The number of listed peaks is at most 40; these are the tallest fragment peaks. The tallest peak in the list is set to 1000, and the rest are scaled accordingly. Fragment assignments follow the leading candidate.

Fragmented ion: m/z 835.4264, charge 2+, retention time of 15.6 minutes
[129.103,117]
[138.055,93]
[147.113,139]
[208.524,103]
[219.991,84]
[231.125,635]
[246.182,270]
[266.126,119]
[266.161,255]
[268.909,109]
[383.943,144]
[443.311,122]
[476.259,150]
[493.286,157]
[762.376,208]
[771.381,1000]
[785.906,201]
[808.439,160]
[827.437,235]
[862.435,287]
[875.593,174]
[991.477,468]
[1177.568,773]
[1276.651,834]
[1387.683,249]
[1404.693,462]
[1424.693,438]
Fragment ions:
147.113,y_1 +K
246.182,y_2 +V
862.435,y_8
991.477,y_9 +E
1177.568,y_11 +SV
1276.651,y_12 +V
1404.693,y_13 +Q
771.381,y_14^2+ +H
266.161,b_2 +KH
493.286,b_4 +QV
808.439,b_7 +SVE
1424.693,b_13
762.376,b_14^2+ +V
129.103,y_1-H2O
1387.683,y_13-NH3
476.259,b_4-NH3
266.126,HQ internal
First choice: KHQVSVEGTNQTDVK
Confidence: very high
PTMs: none
Calculated mass: 1668.8431 Da
Backbone bonds with an ion: 8 of 14
Species: Homo sapiens

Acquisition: Source species: Homo sapiens. Sample details: strain: U2OS; treatment: hydroxyurea; time: 2 h; extract: His10-SUMO-2 conjugate purification (denaturing). Enzymatic digestion was performed using trypsin. For these spectra the fragmentation method was HCD.